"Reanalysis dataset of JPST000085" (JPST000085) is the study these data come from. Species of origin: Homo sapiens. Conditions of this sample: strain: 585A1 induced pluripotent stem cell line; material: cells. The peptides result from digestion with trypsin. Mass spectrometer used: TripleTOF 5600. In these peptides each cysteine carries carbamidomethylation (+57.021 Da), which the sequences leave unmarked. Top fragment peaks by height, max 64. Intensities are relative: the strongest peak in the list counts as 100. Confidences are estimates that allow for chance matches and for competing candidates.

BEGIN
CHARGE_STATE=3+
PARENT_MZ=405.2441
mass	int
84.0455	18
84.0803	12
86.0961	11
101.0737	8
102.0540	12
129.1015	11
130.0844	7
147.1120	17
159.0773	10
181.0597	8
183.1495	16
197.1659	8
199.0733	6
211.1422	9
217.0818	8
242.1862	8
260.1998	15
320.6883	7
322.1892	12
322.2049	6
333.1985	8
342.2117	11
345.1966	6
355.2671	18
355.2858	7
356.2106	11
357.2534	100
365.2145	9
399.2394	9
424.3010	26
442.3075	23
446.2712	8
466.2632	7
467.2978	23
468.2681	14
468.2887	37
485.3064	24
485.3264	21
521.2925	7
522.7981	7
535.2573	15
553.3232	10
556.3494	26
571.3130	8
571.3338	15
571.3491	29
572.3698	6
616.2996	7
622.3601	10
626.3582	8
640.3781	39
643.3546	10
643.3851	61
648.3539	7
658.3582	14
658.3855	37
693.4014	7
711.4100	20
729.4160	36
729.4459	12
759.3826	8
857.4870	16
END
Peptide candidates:
1. KLLSESAQPLK	firm, 99%
PTMs: none | Molecular formula: C54H96N14O17 | Precursor error: +2.2 ppm | Cleavages seen: 9 of 10 | Organism: Homo sapiens | Neutral mass: 1212.710 Da
Fragment assignments: y_1 = 147.1120 | y_2 = 260.1998 | y_3 = 357.2534 | y_4 = 485.3064 | y_5 = 556.3494 | y_6 = 643.3851 | y_6++ = 322.1892 | b_2 = 242.1862 | b_3 = 355.2671 | b_4 = 442.3075 | b_5 = 571.3491 | b_6 = 658.3855 | b_7 = 729.4160 | b_7++ = 365.2145 | b_8 = 857.4870 | y_1-H2O = 129.1015 | y_1-NH3 = 130.0844 | y_4-H2O = 467.2978 | y_4-NH3 = 468.2887 | y_6-NH3 = 626.3582 | b_4-H2O = 424.3010 | b_6-H2O = 640.3781 | b_6-H2O++ = 320.6883 | b_7-H2O = 711.4100 | b_7-H2O++ = 356.2106 | precursor-H2O+++ = 399.2394 | internal SA = 159.0773 | internal SE-H2O = 199.0733 | internal SE = 217.0818 | immonium E-H2O = 84.0455 | immonium K-NH3 = 84.0803 | immonium L/I = 86.0961